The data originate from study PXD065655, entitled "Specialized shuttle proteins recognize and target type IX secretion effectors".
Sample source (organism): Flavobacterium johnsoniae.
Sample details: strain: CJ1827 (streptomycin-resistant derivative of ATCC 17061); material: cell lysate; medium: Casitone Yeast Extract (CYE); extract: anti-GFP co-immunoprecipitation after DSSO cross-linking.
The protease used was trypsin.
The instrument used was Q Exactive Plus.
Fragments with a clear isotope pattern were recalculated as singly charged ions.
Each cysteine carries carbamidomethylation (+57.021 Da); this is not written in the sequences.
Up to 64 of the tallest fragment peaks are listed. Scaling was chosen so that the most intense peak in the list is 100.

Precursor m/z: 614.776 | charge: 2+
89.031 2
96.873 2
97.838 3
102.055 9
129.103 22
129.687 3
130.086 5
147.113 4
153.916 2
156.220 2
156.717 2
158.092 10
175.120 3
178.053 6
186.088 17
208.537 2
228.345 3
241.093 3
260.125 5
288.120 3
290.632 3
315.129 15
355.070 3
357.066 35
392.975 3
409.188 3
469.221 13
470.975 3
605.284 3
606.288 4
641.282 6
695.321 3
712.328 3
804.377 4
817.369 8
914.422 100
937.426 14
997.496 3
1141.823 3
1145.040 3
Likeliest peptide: NAEPPDEETAR (high)
Mods: none
Molecular formula: C49H77N15O22
Theoretical neutral mass: 1227.5368 Da
Explained intensity: 50%
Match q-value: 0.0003
Protein: DNA-directed RNA polymerase subunit beta (rpoB, A5FIJ3)
Position in protein: 332-342
Taxon: Flavobacterium johnsoniae
Measured neutral mass: 1227.537 Da
Order not fixed by the main ion series: N1-A2, P5-D6, E7-A10
Fragment ions:
- 914.42: y8
- 186.09: b2
- 315.13: b3
- 158.09: a2
- 102.06: imm(E)
- 817.37: y7
- 605.28: y5
- 175.12: y1
- 409.19: y7²⁺